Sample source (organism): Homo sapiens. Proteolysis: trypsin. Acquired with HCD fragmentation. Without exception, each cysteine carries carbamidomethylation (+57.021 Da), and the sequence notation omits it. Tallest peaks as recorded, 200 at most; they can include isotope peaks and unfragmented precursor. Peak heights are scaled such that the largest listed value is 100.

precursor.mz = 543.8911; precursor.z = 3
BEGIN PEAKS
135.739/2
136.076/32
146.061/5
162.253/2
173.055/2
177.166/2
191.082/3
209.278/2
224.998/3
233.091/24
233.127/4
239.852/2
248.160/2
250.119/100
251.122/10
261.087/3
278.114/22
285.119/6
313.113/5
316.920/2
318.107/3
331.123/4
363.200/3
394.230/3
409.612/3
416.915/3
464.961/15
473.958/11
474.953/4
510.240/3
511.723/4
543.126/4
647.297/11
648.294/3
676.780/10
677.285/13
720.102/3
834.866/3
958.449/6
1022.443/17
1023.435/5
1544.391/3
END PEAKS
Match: NYGDGTPYDHM[+15.9949]TSR, probable, 90%
Modifications: oxidation on M11
Theoretical neutral mass: 1628.6525 Da
Precursor mass error: -0.7 ppm
Intensity explained: 67%
Bond coverage: 5 of 13
Source protein: Transcription factor 4 (TCF4, P15884)
Protein positions: 70-83
Neutral mass: 1628.651 Da
Marked peaks: y3 = 363.200, y4 = 510.240, y5 = 647.297, y8 = 1022.443, y8++ = 511.723, y12++ = 676.780, b2 = 278.114, y8-CH4SO = 958.449, b2-NH3 = 261.087, b3-NH3 = 318.107, a2 = 250.119, internal GD = 173.055, internal GDGT = 331.123, imm. Y = 136.076, a2 13C = 251.122, y12++ 13C = 677.285